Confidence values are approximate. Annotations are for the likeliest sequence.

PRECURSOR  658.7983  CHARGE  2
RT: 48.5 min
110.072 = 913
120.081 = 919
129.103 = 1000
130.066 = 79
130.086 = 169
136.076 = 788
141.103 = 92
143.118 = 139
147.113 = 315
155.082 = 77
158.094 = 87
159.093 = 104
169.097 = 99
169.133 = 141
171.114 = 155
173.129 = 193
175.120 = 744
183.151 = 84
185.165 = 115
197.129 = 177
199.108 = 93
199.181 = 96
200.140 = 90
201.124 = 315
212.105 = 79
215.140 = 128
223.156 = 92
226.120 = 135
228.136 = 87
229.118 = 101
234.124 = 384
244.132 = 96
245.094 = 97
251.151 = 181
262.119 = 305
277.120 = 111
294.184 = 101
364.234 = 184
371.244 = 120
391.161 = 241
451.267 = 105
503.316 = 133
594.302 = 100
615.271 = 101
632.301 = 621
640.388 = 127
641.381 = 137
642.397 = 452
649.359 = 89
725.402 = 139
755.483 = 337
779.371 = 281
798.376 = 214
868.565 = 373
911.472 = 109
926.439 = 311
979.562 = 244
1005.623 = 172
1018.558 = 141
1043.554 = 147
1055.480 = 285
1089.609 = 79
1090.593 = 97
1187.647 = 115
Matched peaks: y1+ (175.120), y6+ (632.301), y7+ (779.371), y8+ (926.439), y9+ (1055.480), b2+ (262.119), b3+ (391.161), y1-NH3+ (158.094), y6-NH3+ (615.271), b2-NH3+ (245.094), a2+ (234.124), Imm-F (120.081)
Likeliest peptide: NFEFFPGTSDR (very high)
PTMs: none
Precursor error: -1.0 ppm
Matched intensity: 31%
Backbone bonds with an ion: 5 of 10
Precursor neutral mass: 1315.582 Da

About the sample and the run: Digest: trypsin. Fragmented by HCD.